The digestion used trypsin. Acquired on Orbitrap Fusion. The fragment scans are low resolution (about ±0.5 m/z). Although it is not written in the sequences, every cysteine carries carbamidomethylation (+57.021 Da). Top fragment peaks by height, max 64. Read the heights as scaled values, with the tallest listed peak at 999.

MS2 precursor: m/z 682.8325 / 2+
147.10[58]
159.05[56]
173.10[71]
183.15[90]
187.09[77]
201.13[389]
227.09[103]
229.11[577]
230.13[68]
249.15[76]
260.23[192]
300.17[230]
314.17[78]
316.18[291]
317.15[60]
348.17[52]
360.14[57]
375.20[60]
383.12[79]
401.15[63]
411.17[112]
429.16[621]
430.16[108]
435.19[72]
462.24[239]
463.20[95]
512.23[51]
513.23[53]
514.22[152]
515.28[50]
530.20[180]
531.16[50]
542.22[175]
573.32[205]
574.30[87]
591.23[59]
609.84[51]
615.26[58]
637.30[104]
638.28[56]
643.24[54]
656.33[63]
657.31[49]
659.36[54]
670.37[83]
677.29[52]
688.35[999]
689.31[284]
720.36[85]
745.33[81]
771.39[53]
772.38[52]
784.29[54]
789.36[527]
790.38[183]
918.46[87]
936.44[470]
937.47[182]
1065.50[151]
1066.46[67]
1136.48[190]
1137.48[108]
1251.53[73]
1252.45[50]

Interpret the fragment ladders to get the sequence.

The uncharged mass of the precursor at m/z 682.8325 (2+) is 1363.650 Da.

y ladder, starting at 19.018 for water plus a proton, read from the C-terminus:
y1 147.10: +128.08 = K/Q
y2 260.23: +113.13 = L/I
y3 375.20: +114.97 = D
y4 462.24: +87.04 = S
y5 591.23: +128.99 = E
y6 688.35: +97.12 = P
y7 789.36: +101.01 = T
y8 936.44: +147.08 = F
y9 1065.50: +129.06 = E
y10 1136.48: +70.98 = A
y11 1251.53: +115.05 = D
From the final y ion to the whole peptide (MH+): 113.13 = L/I

Stepping through the b ions from the N-terminus, beginning from a proton (1.007):
b2 229.11: +228.10 = a gap, perhaps D + L/I, or E + V, or M + P, or N + N
b3 300.17: +71.06 = A
b4 429.16: +128.99 = E
b6 677.29: +248.13 = a gap, perhaps F + T, or M(+15.99) + T

The match is LDAEFTPESDIK (calculated mass 1363.651 Da). Caveat: nothing in these steps tells L from I or K from Q.

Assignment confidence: 99%
Assigned peaks: y1 (147.10), y2 (260.23), y3 (375.20), y4 (462.24), y5 (591.23), y6 (688.35), y7 (789.36), y8 (936.44), y9 (1065.50), y10 (1136.48), y11 (1251.53), b2 (229.11), b3 (300.17), b4 (429.16), b6 (677.29), y5-18 (573.32), y6-18 (670.37), y7-18 (771.39), y8-18 (918.46), b4-18 (411.17), b6-18 (659.36), a2 (201.13), a4 (401.15), b4+i (430.16), y4+i (463.20), y6+i (689.31), y7+i (790.38), y8+i (937.47), y9+i (1066.46), y10+i (1137.48), y11+i (1252.45)